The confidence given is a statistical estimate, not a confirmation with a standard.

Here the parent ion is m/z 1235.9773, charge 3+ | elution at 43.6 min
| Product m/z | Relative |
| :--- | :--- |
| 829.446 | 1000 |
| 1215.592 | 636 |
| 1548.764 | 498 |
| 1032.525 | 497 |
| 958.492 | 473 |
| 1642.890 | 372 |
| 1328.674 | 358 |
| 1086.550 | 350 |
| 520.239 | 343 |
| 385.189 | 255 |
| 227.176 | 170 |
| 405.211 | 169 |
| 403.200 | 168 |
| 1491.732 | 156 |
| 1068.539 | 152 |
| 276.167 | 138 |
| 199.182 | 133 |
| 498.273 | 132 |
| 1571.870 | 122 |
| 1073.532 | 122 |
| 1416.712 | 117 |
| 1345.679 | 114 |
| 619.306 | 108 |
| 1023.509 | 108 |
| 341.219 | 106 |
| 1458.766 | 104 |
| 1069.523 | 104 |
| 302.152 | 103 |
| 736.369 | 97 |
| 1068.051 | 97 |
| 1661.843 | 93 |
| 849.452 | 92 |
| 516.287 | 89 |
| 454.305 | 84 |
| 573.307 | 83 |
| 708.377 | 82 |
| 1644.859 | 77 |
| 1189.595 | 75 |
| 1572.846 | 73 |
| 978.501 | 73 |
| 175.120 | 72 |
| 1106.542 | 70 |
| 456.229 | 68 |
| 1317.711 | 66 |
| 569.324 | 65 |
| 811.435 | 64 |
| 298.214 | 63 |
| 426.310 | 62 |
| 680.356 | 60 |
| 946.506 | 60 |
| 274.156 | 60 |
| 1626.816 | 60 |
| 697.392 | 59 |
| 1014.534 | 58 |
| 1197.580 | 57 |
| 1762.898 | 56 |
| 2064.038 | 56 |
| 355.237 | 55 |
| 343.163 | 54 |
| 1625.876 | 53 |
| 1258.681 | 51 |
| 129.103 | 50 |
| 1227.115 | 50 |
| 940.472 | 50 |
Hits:
* ILAGVDQNFDGKTVLAPGFTIGYLEQEPLVDETR | very strong, 99%
Modifications: none
Chemical formula: C167H261N41O54
Mass error: +4.4 ppm
Intensity explained: 76%
Backbone bonds with an ion: 24 of 33
Species: Nitratidesulfovibrio vulgaris
Measured neutral mass: 3704.910 Da
Residues the ladder does not order: D6-Q7, F9-D10, G11-T13, P17-F19, Q26-E27, P28-L29
What each peak is: {"175.12": "y1", "199.18": "a2", "227.18": "b2", "276.17": "y2", "298.21": "b3", "302.15": "internal-PGF", "341.22": "internal-LAGV", "343.16": "internal-VDQ", "355.24": "b4", "403.20": "internal-PGFT", "405.21": "y3", "426.31": "a5", "454.31": "b5", "516.29": "internal-PGFTI", "520.24": "y4", "573.31": "internal-PGFTIG", "619.31": "y5", "680.36": "b13++", "697.39": "b7", "811.44": "b8", "829.45": "y7", "940.47": "y8-H2O", "1014.53": "b20-NH3++", "1023.51": "y18-H2O++", "1032.53": "y18++", "1068.05": "y19++", "1068.54": "y9-H2O", "1069.52": "y9-NH3", "1073.53": "b10", "1086.55": "y9", "1197.58": "y10-H2O", "1215.59": "y10", "1328.67": "y11", "1458.77": "b14", "1491.73": "y12", "1548.76": "y13", "1625.88": "b16-NH3", "1626.82": "y29++", "1642.89": "b16", "1661.84": "y14", "1762.90": "y15", "2064.04": "y18"}

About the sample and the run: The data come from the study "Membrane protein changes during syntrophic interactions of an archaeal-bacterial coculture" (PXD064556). Species listed for the study: Nitratidesulfovibrio vulgaris str. Hildenborough and Methanococcus maripaludis S2. The sample: material: whole cells; medium: CCMA medium, anaerobic, 37 °C; time: stationary phase. Protease: trypsin. Data were collected with HCD fragmentation on Orbitrap Exploris 480.